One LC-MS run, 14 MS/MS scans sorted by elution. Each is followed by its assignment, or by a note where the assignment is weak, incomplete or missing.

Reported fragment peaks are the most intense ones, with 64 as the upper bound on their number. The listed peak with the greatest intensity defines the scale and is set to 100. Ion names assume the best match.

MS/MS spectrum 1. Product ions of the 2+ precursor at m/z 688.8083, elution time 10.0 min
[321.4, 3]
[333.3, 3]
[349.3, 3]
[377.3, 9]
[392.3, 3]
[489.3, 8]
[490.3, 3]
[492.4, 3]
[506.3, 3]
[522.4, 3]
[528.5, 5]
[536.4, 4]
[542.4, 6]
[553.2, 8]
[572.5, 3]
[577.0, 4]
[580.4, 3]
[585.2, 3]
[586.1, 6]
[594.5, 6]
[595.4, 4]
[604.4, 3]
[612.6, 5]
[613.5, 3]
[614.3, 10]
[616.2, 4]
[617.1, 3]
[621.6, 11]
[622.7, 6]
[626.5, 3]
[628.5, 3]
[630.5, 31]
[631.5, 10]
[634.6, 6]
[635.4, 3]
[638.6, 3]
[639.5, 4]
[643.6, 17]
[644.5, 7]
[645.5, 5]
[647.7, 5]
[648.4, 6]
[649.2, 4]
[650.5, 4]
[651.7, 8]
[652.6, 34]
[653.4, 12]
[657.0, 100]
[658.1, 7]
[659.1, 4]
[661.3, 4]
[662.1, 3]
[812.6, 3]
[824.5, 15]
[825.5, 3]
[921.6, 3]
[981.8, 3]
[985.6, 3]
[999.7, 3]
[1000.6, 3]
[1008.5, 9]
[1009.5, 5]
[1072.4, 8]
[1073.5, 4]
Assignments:
| m/z | ion |
|---|---|
| 553.2 | y4 |
| 392.3 | b1 +(+304.21)-S |
| 580.4 | b3 +TS |
| 824.5 | b5 +ED |
| 825.5 | b5 iso1 |
Rank 1: (+304.21)-STSEDC(+57.02)M(+15.99)AR (highly likely, 90%)
Explained intensity: 7%

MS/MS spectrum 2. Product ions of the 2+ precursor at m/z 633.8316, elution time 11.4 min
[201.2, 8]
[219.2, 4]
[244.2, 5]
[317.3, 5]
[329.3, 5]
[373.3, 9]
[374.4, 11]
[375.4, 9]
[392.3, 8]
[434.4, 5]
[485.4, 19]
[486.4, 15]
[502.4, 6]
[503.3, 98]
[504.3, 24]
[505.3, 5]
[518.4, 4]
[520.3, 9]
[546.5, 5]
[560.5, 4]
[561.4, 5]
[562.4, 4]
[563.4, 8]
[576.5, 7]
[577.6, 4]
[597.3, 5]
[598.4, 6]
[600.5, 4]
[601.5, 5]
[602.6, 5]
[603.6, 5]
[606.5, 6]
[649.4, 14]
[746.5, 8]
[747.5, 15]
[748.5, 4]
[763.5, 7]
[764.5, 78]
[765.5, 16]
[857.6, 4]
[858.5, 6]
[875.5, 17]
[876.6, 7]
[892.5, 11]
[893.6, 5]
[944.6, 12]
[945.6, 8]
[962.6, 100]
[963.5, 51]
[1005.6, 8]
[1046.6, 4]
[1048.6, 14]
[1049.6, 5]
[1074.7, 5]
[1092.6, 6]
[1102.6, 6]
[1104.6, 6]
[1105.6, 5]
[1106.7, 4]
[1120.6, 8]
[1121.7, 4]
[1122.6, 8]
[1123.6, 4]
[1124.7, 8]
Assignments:
| m/z | ion |
|---|---|
| 375.4 | y3 +LSR |
| 503.3 | y4 +Q |
| 747.5 | y6 +ED |
| 374.4 | y6^2+ |
| 875.5 | y7 +Q |
| 392.3 | b1 +(+304.21)-S |
| 520.3 | b2 +Q |
| 649.4 | b3 +E |
| 764.5 | b4 +D |
| 892.5 | b5 +Q |
| 1005.6 | b6 +L |
| 1092.6 | b7 +S |
| 244.2 | y2-H2O |
| 485.4 | y4-H2O |
| 600.5 | y5-H2O |
| 857.6 | y7-H2O |
| 858.5 | y7-NH3 |
| 502.4 | b2-H2O |
| 746.5 | b4-H2O |
| 1074.7 | b7-H2O |
| 504.3 | y4 iso1 |
| 748.5 | y6 iso1 |
| 765.5 | b4 iso1 |
| 876.6 | y7 iso1 |
| 893.6 | b5 iso1 |
Rank 1: (+304.21)-SQEDQLSR (almost certain, 99%)
Explained intensity: 51%

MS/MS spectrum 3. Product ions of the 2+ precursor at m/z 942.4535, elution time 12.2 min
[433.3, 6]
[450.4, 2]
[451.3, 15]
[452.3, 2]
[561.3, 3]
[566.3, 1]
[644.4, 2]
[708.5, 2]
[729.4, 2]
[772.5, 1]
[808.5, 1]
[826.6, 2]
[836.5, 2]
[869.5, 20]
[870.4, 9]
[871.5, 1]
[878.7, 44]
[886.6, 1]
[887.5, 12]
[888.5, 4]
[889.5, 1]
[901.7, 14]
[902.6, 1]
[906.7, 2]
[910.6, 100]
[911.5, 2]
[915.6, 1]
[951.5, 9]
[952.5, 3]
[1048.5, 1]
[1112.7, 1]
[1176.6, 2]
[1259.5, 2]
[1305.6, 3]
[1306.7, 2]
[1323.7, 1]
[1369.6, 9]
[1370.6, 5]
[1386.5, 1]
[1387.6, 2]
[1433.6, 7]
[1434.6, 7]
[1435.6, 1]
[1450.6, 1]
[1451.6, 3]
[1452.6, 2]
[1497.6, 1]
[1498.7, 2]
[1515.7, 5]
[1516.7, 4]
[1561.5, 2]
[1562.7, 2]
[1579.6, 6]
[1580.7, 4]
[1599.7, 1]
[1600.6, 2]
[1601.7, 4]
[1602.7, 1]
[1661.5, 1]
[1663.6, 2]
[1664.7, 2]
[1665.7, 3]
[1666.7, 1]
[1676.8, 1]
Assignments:
| m/z | ion |
|---|---|
| 451.3 | y1 +K(+304.21) |
| 729.4 | y3 +YD |
| 1451.6 | y10 |
| 561.3 | b2 +(+304.21)-QQ |
| 708.5 | b3 +M(+15.99) |
| 836.5 | b5 +GA |
| 951.5 | b6 +D |
| 1433.6 | b10 |
| 1305.6 | y9-H2O |
| 452.3 | y1 iso1 |
| 952.5 | b6 iso1 |
| 1306.7 | y9-H2O iso1 |
| 1452.6 | y10 iso1 |
Rank 1: (+304.21)-QQM(+15.99)GADGM(+15.99)YDK(+304.21) (highly likely, 90%)
Explained intensity: 15%

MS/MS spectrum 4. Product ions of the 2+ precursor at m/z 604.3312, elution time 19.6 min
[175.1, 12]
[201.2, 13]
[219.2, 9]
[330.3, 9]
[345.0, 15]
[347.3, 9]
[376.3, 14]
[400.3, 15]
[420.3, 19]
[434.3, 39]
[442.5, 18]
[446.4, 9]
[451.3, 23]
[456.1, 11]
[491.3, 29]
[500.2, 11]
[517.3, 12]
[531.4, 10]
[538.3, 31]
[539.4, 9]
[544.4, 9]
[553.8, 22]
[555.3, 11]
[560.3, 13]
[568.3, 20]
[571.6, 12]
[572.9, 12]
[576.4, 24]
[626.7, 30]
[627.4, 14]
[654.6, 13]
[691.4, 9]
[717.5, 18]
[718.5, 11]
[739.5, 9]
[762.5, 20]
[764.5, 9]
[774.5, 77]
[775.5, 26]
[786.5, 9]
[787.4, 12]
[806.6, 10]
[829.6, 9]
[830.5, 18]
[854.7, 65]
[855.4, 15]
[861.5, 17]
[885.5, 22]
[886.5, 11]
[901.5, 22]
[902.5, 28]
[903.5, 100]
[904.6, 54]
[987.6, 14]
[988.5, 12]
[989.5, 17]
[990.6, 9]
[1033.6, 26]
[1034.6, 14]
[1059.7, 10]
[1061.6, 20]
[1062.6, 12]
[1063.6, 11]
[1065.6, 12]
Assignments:
| m/z | ion |
|---|---|
| 175.1 | y1 +R |
| 347.3 | y3 +GD |
| 446.4 | y4 +V |
| 517.3 | y5 +A |
| 717.5 | y7 +SL |
| 774.5 | y8 +G |
| 434.3 | b1 +(+304.21)-E |
| 491.3 | b2 +G |
| 691.4 | b4 +SL |
| 762.5 | b5 +A |
| 861.5 | b6 +V |
| 1033.6 | b8 +GD |
| 500.2 | y5-NH3 |
| 560.3 | b3-H2O |
| 718.5 | y7 iso1 |
| 775.5 | y8 iso1 |
| 1034.6 | b8 iso1 |
Rank 1: (+304.21)-EGSLAVGDR (almost certain, 99%)
Explained intensity: 29%

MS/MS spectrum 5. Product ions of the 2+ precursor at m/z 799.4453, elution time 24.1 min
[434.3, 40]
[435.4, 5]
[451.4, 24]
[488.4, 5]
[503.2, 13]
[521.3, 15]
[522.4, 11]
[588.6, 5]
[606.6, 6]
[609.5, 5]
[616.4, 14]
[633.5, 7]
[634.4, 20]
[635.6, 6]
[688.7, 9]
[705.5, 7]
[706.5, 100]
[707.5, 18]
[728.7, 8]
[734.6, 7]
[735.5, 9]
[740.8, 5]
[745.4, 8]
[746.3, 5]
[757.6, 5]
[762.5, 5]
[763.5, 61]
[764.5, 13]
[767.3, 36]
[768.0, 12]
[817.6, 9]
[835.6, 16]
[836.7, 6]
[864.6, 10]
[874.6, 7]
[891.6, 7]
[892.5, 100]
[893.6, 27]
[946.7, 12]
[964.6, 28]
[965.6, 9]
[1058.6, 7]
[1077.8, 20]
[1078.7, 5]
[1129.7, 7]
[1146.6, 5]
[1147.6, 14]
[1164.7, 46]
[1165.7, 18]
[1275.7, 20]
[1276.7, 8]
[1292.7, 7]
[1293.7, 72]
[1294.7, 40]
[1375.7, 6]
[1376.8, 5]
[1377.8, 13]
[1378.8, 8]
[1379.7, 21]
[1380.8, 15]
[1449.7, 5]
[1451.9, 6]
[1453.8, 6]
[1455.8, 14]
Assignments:
| m/z | ion |
|---|---|
| 451.4 | y1 +K(+304.21) |
| 522.4 | y2 +A |
| 609.5 | y3 +S |
| 706.5 | y4 +P |
| 835.6 | y5 +E |
| 964.6 | y6 +E |
| 1077.8 | y7 +I |
| 1164.7 | y8 +S |
| 434.3 | b1 +(+304.21)-E |
| 521.3 | b2 +S |
| 634.4 | b3 +I |
| 763.5 | b4 +E |
| 892.5 | b5 +E |
| 1147.6 | b8 +PSA |
| 817.6 | y5-H2O |
| 946.7 | y6-H2O |
| 1146.6 | y8-H2O |
| 503.2 | b2-H2O |
| 616.4 | b3-H2O |
| 745.4 | b4-H2O |
| 874.6 | b5-H2O |
| 1058.6 | b7-H2O |
| 1129.7 | b8-H2O |
| 606.6 | a3 |
| 735.5 | a4 |
| 435.4 | b1 iso1 |
| 635.6 | b3 iso1 |
| 707.5 | y4 iso1 |
| 764.5 | b4 iso1 |
| 836.7 | y5 iso1 |
| 893.6 | b5 iso1 |
| 965.6 | y6 iso1 |
| 1078.7 | y7 iso1 |
| 1165.7 | y8 iso1 |
Rank 1: (+304.21)-ESIEEPSAK(+304.21) (almost certain, 99%)
Explained intensity: 65%

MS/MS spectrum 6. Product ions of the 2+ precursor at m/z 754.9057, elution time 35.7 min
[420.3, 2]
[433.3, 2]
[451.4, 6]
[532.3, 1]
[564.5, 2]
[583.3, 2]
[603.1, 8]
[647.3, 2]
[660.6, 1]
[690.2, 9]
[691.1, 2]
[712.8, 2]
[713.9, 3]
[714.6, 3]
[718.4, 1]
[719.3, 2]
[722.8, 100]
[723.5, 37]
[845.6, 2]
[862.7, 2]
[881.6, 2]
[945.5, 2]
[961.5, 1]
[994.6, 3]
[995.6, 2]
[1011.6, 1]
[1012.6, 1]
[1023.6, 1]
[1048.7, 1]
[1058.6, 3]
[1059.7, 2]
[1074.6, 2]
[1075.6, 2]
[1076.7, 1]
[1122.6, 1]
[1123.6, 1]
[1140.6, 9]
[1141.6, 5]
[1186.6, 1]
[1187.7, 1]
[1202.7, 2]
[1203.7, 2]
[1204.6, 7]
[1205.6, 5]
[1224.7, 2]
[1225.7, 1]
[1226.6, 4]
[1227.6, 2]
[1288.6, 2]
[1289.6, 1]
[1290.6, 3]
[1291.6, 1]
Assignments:
| m/z | ion |
|---|---|
| 451.4 | y1 +K(+304.21) |
| 564.5 | y2 +L |
| 603.1 | y8^2+ |
| 647.3 | b5 |
| 1058.6 | b9 |
| 1059.7 | b9 iso1 |
Rank 1: (+42.01)-M(+15.99)DRGEQGLLK(+304.21) (highly likely, 90%)
Explained intensity: 9%

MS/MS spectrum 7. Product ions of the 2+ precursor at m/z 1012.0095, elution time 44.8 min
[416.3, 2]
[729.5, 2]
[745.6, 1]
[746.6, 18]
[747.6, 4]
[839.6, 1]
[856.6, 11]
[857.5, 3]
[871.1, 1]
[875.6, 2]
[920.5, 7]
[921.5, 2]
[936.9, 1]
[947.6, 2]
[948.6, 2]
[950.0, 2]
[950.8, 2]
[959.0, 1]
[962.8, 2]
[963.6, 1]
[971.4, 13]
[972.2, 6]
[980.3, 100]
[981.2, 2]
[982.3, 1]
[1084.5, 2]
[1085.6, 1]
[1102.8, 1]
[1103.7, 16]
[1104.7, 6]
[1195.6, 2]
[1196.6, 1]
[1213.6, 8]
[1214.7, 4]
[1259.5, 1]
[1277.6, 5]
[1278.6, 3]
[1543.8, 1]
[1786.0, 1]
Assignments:
| m/z | ion |
|---|---|
| 416.3 | y3 +LQR |
| 920.5 | y7 |
| 1277.6 | y10 +ELD |
| 746.6 | b4 |
| 875.6 | b5 +E |
| 1103.7 | b7 +LD |
| 729.5 | b4-NH3 |
| 971.4 | b6-NH3 |
| 747.6 | b4 iso1 |
| 921.5 | y7 iso1 |
| 1104.7 | b7 iso1 |
| 1278.6 | y10 iso1 |
Rank 1: (+304.21)-RIGDELDNNM(+15.99)ELQR (highly likely, 90%)
Explained intensity: 32%

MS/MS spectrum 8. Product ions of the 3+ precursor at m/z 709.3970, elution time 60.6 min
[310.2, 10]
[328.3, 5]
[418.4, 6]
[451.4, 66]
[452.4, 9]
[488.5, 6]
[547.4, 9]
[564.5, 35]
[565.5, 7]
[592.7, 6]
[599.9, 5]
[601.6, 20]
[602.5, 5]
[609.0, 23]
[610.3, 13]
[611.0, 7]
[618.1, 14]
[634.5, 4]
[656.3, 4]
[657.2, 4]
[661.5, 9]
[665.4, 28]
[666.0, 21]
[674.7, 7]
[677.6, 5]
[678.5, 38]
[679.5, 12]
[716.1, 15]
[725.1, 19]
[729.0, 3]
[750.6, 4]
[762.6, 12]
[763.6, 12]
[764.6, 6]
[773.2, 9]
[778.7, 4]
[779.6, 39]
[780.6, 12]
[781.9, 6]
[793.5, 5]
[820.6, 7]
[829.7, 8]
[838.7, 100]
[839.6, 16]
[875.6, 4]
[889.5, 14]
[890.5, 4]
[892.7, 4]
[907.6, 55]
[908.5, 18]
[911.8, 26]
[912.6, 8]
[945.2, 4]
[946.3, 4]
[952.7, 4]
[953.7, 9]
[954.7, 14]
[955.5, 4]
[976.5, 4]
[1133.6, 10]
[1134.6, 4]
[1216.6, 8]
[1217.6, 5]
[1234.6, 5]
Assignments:
| m/z | ion |
|---|---|
| 451.4 | y1 +K(+304.21) |
| 564.5 | y2 +L |
| 678.5 | y3 +N |
| 779.6 | y4 +T |
| 892.7 | y5 +L |
| 610.3 | y8^2+ +PET |
| 418.4 | b1 +(+304.21)-L |
| 547.4 | b2 +E |
| 634.5 | b3 +S |
| 820.6 | b5 +EG |
| 907.6 | b6 +S |
| 1133.6 | b8 +PE |
| 1234.6 | b9 +T |
| 618.1 | b9^2+ |
| 725.1 | b11^2+ +LT |
| 838.7 | b13^2+ +NL |
| 661.5 | y3-NH3 |
| 762.6 | y4-NH3 |
| 875.6 | y5-NH3 |
| 601.6 | y8-H2O^2+ |
| 889.5 | b6-H2O |
| 609.0 | b9-H2O^2+ |
| 665.4 | b10-H2O^2+ |
| 716.1 | b11-H2O^2+ |
| 773.2 | b12-H2O^2+ |
| 829.7 | b13-H2O^2+ |
| 452.4 | y1 iso1 |
| 565.5 | y2 iso1 |
| 679.5 | y3 iso1 |
| 780.6 | y4 iso1 |
| 890.5 | b6-H2O iso1 |
| 908.5 | b6 iso1 |
| 1134.6 | b8 iso1 |
Rank 1: (+304.21)-LESEGSPETLTNLK(+304.21) (almost certain, 99%)
Explained intensity: 73%

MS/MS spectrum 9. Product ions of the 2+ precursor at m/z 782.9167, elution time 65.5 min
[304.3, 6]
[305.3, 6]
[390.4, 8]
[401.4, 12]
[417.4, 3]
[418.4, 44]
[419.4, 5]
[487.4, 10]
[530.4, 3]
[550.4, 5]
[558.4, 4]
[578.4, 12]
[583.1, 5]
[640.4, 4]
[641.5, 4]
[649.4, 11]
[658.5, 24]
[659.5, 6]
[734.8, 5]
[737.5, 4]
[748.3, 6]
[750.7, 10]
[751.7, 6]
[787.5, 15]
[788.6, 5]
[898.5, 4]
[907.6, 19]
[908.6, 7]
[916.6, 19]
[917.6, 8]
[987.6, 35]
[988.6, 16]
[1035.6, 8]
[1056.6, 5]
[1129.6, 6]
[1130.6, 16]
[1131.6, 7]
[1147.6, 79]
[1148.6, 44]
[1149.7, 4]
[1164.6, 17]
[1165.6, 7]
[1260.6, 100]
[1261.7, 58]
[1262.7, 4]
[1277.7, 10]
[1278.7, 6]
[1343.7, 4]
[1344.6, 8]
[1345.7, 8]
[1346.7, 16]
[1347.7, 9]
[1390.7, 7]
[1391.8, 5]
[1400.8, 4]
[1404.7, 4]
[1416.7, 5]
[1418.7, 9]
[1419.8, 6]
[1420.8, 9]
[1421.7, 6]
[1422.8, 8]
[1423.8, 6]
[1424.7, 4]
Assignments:
| m/z | ion |
|---|---|
| 401.4 | y3 +LLR |
| 530.4 | y4 +E |
| 658.5 | y5 +Q |
| 787.5 | y6 +E |
| 916.6 | y7 +E |
| 987.6 | y8 +A |
| 1147.6 | y9 +C(+57.02) |
| 418.4 | b1 +(+304.21)-L |
| 578.4 | b2 +C(+57.02) |
| 649.4 | b3 +A |
| 907.6 | b5 +EE |
| 1035.6 | b6 +Q |
| 1164.6 | b7 +E |
| 1277.7 | b8 +L |
| 1390.7 | b9 +L |
| 640.4 | y5-H2O |
| 898.5 | y7-H2O |
| 1129.6 | y9-H2O |
| 1130.6 | y9-NH3 |
| 1260.6 | b8-NH3 |
| 390.4 | a1 |
| 550.4 | a2 |
| 419.4 | b1 iso1 |
| 659.5 | y5 iso1 |
| 788.6 | y6 iso1 |
| 908.6 | b5 iso1 |
| 917.6 | y7 iso1 |
| 988.6 | y8 iso1 |
| 1131.6 | y9-NH3 iso1 |
| 1148.6 | y9 iso1 |
| 1165.6 | b7 iso1 |
| 1261.7 | b8-NH3 iso1 |
| 1278.7 | b8 iso1 |
| 1391.8 | b9 iso1 |
Rank 1: (+304.21)-LC(+57.02)AEEQELLR (almost certain, 99%)
Explained intensity: 77%

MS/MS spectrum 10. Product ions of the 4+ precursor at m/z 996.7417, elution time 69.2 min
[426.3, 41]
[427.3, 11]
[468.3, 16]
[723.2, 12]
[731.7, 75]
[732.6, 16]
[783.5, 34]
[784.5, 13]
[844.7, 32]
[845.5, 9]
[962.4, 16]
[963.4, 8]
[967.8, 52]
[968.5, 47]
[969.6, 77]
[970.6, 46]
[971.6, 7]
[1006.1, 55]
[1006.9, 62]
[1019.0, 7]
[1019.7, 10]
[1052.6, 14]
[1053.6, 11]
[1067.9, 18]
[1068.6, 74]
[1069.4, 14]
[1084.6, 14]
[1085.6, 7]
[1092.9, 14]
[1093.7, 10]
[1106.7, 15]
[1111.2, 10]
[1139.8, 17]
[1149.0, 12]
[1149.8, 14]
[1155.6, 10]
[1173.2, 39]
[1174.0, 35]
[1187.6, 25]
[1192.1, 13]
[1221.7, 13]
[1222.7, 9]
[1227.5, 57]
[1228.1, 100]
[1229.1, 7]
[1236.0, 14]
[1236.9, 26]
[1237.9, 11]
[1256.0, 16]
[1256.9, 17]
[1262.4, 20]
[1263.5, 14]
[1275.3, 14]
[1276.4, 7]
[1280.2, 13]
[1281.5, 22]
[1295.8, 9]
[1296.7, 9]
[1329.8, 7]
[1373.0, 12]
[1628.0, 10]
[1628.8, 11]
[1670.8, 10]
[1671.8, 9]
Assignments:
| m/z | ion |
|---|---|
| 426.3 | y4 |
| 1052.6 | y10 |
| 731.7 | y14^2+ |
| 844.7 | y16^2+ +PE |
| 1236.0 | y22^2+ |
| 1373.0 | y25^2+ +SGE |
| 967.8 | y26^3+ +R |
| 1006.1 | y27^3+ +D |
| 1173.2 | y32^3+ |
| 468.3 | b1 +(+304.21)-Y |
| 783.5 | b4 +TVD |
| 969.6 | b6 +AD |
| 1084.6 | b7 +D |
| 962.4 | b14^2+ |
| 1019.0 | b15^2+ +I |
| 1092.9 | b16^2+ +F |
| 1149.0 | b17^2+ +L |
| 1262.4 | b19^2+ +PE |
| 1111.2 | y20^2+ or b27^3+ |
| 427.3 | y4 iso1 |
| 784.5 | b4 iso1 |
| 970.6 | b6 iso1 |
| 1053.6 | y10 iso1 |
| 1085.6 | b7 iso1 |
Rank 1: (+304.21)-YTVDADDRSGEYSC(+57.02)IFLPEPVGRGNINVEGPPR (highly likely, 90%)
Explained intensity: 44%

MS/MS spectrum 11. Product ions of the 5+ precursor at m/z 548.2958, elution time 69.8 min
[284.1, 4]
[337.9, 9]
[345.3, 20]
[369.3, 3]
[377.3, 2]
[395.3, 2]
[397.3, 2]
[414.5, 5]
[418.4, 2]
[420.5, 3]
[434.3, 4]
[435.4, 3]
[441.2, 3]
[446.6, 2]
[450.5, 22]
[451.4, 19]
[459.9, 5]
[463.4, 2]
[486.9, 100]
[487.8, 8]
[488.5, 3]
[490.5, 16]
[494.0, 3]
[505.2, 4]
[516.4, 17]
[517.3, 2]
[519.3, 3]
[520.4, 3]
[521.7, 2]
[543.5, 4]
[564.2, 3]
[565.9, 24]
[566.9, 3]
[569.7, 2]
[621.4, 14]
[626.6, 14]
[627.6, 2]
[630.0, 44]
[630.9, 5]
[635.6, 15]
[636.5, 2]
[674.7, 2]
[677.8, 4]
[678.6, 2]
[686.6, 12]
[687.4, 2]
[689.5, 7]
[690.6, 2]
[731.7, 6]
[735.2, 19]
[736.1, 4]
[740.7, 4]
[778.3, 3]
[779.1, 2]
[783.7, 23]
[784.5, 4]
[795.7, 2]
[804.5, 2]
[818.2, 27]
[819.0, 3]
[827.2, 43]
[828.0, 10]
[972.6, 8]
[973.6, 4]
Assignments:
| m/z | ion |
|---|---|
| 337.9 | y5^2+ |
| 516.4 | y8^2+ +IED |
| 565.9 | y9^2+ +V |
| 630.0 | y10^2+ +Q |
| 686.6 | y11^2+ +I |
| 735.2 | y12^2+ +P |
| 490.5 | y12^3+ |
| 827.2 | y14^2+ +PS |
| 689.5 | b3 +(+304.21)-RLD |
| 345.3 | b3^2+ |
| 972.6 | b6 +PDA |
| 486.9 | b6^2+ |
| 635.6 | b9^2+ +IPS |
| 804.5 | b12^2+ +PIQ |
| 690.6 | b3 iso1 |
| 973.6 | b6 iso1 |
Rank 1: (+304.21)-RLDPDAIPSPIQVIEDDRNNR (about even, 50%) / (+304.21)-RIDPDAIPSPIQVIEDDRNNR (about even, 50%)

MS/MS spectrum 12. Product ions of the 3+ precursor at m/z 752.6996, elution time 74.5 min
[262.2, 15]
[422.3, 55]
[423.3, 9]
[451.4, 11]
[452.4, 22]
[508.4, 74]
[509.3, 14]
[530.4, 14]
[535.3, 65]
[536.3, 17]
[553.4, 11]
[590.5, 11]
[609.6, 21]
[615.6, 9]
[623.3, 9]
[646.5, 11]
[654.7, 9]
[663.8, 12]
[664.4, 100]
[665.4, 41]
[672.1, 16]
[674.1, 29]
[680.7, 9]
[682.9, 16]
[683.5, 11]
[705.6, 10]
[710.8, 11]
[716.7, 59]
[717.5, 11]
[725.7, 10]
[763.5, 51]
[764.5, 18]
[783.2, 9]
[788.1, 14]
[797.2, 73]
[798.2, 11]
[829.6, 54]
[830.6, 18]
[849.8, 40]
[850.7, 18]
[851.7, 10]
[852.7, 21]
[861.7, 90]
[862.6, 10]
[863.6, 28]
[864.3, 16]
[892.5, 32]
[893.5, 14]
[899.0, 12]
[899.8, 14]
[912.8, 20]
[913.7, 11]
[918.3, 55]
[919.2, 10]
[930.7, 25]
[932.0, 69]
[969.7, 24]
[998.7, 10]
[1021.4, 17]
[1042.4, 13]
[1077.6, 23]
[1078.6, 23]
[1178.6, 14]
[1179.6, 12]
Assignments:
| m/z | ion |
|---|---|
| 262.2 | y2 +SR |
| 422.3 | y3 +C(+57.02) |
| 535.3 | y4 +L |
| 664.4 | y5 +E |
| 763.5 | y6 +V |
| 892.5 | y7 +E |
| 590.5 | y10^2+ +TGE |
| 663.8 | y11^2+ +M(+15.99) |
| 452.4 | b1 +(+304.21)-F |
| 553.4 | b2 +T |
| 829.6 | b4 +YL |
| 930.7 | b5 +T |
| 1077.6 | b6 +M(+15.99) |
| 1178.6 | b7 +T |
| 682.9 | b9^2+ +GE |
| 797.2 | b11^2+ +EV |
| 861.7 | b12^2+ +E |
| 918.3 | b13^2+ +L |
| 609.6 | b8-H2O^2+ |
| 674.1 | b9-H2O^2+ |
| 788.1 | b11-H2O^2+ |
| 852.7 | y14^2+ or b12-H2O^2+ |
| 423.3 | y3 iso1 |
| 536.3 | y4 iso1 |
| 665.4 | y5 iso1 |
| 764.5 | y6 iso1 |
| 830.6 | b4 iso1 |
| 893.5 | y7 iso1 |
Rank 1: (+304.21)-FTYLTM(+15.99)TGEEVELC(+57.02)SR (almost certain, 99%)
Explained intensity: 58%

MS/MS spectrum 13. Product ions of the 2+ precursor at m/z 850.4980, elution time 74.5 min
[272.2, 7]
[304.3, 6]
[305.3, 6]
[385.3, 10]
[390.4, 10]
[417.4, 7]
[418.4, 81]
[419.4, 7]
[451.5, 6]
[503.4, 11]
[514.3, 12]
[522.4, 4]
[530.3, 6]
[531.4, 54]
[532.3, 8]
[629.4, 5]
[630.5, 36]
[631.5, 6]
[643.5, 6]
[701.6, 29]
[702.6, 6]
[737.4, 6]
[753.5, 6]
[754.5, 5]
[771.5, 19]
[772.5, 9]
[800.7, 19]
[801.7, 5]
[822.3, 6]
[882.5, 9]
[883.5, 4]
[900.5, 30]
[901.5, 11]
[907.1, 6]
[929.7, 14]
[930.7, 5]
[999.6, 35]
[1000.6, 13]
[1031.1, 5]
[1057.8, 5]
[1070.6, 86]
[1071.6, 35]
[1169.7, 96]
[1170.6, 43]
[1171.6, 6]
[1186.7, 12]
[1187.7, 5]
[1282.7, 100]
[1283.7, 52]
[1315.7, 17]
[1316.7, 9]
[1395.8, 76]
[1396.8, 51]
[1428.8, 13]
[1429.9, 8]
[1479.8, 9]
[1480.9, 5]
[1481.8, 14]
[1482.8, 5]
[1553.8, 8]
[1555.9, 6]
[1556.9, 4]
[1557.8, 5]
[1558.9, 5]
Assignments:
| m/z | ion |
|---|---|
| 272.2 | y2 +PR |
| 385.3 | y3 +I |
| 514.3 | y4 +E |
| 643.5 | y5 +E |
| 771.5 | y6 +Q |
| 900.5 | y7 +E |
| 999.6 | y8 +V |
| 1070.6 | y9 +A |
| 1169.7 | y10 +V |
| 1282.7 | y11 +I |
| 418.4 | b1 +(+304.21)-L |
| 531.4 | b2 +I |
| 630.5 | b3 +V |
| 701.6 | b4 +A |
| 800.7 | b5 +V |
| 929.7 | b6 +E |
| 1057.8 | b7 +Q |
| 1186.7 | b8 +E |
| 1315.7 | b9 +E |
| 1428.8 | b10 +I |
| 753.5 | y6-H2O |
| 882.5 | y7-H2O |
| 390.4 | a1 |
| 503.4 | a2 |
| 419.4 | b1 iso1 |
| 532.3 | b2 iso1 |
| 631.5 | b3 iso1 |
| 702.6 | b4 iso1 |
| 772.5 | y6 iso1 |
| 801.7 | b5 iso1 |
| 901.5 | y7 iso1 |
| 930.7 | b6 iso1 |
| 1000.6 | y8 iso1 |
| 1071.6 | y9 iso1 |
| 1170.6 | y10 iso1 |
| 1187.7 | b8 iso1 |
| 1283.7 | y11 iso1 |
| 1316.7 | b9 iso1 |
| 1429.9 | b10 iso1 |
Rank 1: (+304.21)-LIVAVEQEEIPR (almost certain, 99%)
Explained intensity: 78%

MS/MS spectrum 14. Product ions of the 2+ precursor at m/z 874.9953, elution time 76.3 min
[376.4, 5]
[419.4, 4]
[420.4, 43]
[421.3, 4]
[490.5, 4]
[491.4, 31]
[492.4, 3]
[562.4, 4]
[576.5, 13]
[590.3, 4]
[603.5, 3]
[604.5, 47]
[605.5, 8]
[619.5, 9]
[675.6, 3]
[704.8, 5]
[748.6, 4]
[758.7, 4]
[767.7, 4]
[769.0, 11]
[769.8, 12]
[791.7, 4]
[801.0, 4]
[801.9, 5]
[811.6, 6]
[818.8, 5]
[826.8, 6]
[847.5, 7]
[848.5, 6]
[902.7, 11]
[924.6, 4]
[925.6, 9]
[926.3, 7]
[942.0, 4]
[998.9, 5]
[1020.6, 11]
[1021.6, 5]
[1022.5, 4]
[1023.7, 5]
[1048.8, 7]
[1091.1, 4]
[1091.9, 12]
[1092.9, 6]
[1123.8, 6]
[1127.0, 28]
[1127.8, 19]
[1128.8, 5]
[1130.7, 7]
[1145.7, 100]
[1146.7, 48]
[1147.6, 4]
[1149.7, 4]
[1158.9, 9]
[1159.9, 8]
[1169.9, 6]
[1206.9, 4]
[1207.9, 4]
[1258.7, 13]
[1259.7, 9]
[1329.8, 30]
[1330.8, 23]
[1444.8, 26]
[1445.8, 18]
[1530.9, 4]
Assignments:
| m/z | ion |
|---|---|
| 619.5 | y5 |
| 748.6 | y6 +E |
| 847.5 | y7 +V |
| 1048.8 | y9 +SN |
| 1145.7 | y10 +P |
| 1258.7 | y11 +L |
| 1329.8 | y12 +A |
| 420.4 | b1 +(+304.21)-D |
| 491.4 | b2 +A |
| 604.5 | b3 +L |
| 902.7 | b6 +PSN |
| 1130.7 | b8 +VE |
| 576.5 | a3 |
| 421.3 | b1 iso1 |
| 492.4 | b2 iso1 |
| 605.5 | b3 iso1 |
| 1146.7 | y10 iso1 |
| 1330.8 | y12 iso1 |
Rank 1: (+304.21)-DALPSNVEFLLAR (almost certain, 99%)
Explained intensity: 55%

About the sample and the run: Organism of origin: Rattus rattus. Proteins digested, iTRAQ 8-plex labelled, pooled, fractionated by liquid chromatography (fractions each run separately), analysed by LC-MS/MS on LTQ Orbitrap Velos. Sample details: material: INS-1E insulinoma cells; strain: INS-1E. Cleaved with trypsin. The measurements used LTQ Orbitrap Velos as the mass spectrometer and CID for fragmentation. The fragment scans are low resolution (about ±0.5 m/z).